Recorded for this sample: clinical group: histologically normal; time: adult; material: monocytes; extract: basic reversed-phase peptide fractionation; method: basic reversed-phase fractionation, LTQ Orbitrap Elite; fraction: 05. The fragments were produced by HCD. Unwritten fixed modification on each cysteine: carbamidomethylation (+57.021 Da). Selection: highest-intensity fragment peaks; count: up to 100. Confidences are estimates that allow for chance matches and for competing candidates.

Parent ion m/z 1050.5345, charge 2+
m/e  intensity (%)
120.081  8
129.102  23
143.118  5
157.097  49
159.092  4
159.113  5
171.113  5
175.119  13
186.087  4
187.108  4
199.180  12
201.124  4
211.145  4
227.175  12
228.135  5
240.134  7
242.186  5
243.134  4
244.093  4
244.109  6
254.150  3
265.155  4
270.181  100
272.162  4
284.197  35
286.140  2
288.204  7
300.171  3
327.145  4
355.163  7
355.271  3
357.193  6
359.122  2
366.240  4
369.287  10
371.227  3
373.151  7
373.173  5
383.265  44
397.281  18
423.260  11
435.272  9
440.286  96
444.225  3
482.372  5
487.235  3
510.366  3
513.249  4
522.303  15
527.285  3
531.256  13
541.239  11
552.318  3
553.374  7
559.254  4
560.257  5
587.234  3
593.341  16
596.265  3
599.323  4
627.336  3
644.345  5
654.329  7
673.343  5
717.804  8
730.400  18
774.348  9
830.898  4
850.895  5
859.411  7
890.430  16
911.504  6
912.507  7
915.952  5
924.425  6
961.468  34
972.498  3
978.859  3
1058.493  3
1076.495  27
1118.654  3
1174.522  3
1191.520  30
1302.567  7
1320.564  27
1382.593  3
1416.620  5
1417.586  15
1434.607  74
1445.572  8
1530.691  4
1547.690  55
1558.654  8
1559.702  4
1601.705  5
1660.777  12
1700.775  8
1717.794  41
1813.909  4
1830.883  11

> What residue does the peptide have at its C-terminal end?
That is arginine (R).

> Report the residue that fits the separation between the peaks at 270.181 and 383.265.
The residue mass of leucine or isoleucine (L/I) is 113.084, which matches the gap of 113.084.

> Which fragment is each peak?
270.18 [b2]; 440.29 [b4]; 1434.61 [y12]; 1547.69 [y13]; 157.10 [b1]; 383.27 [b3]; 1717.79 [y15]; 284.20 [int LLG]; 961.47 [y8]; 1191.52 [y10]; 1076.50 [y9]; 1320.56 [y11]; 129.10 [a1]; 397.28 [int LLGL]; 730.40 [y6]; 593.34 [y5]; 890.43 [y7]; 1417.59 [y12-NH3]; 522.30 [y4]; 175.12 [y1]; 199.18 [int LL-CO]; 1660.78 [y14]; 227.18 [int LL]; 1830.88 [y16]; 774.35 [y13++]; 435.27 [y3]; 717.80 [y12++]; 1700.78 [y15-NH3]; 120.08 [immonium F]; 288.20 [y2]; 553.37 [b5]; 228.14 [int LN]; 242.19 [a2]; 171.11 [int LG]; 143.12 [int LG-CO]; 850.90 [y15-NH3++]; 915.95 [y16++]; 830.90 [y14++]; 244.09 [int NE]; 355.27 [a3]; 1058.49 [y9-H2O]; 596.27 [y10++]; 359.12 [int NED]

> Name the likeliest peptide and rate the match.
(carb)-LLLGLLNEDDACHASFLR
Confidence: near certain, 99%

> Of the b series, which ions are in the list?
b1, b2, b3, b4 and b5.